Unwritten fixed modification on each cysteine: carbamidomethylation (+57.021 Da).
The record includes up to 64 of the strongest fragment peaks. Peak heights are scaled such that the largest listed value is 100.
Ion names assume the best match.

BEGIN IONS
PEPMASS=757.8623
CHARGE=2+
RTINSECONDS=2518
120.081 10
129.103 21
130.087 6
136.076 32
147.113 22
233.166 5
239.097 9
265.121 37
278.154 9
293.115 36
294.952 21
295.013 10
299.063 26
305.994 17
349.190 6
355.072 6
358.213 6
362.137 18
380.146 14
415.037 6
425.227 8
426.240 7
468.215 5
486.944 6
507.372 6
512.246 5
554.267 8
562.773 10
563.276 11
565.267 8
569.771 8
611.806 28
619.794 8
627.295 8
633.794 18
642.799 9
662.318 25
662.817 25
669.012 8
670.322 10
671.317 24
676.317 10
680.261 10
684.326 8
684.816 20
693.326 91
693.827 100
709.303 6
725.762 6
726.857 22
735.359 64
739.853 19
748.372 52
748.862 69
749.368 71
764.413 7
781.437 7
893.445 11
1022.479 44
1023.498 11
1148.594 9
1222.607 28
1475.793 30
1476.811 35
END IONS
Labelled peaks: 749.368 (precursor-H2O²⁺ M+1), 748.862 (precursor-H2O²⁺), 1022.479 (y9), 265.121 (a2), 293.115 (b2), 136.076 (imm. Y), 611.806 (y11²⁺), 1222.607 (y11), 147.113 (y1), 129.103 (y1-H2O), 684.816 (b12²⁺), 362.137 (b3-H2O), 380.146 (b3), 893.445 (y8), 676.317 (y12²⁺), 278.154 (y2), 565.267 (y5), 349.190 (y3), 130.087 (y1-NH3)
Top candidate: YESIEEAKSEAMK
Chance of being right: 99%
Lower-ranked matches: none found
Theoretical neutral mass: 1513.6970 Da
Mass error: +8.6 ppm
Neutral mass: 1513.710 Da

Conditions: Sample organism: Homo sapiens. Fragmentation was carried out by HCD.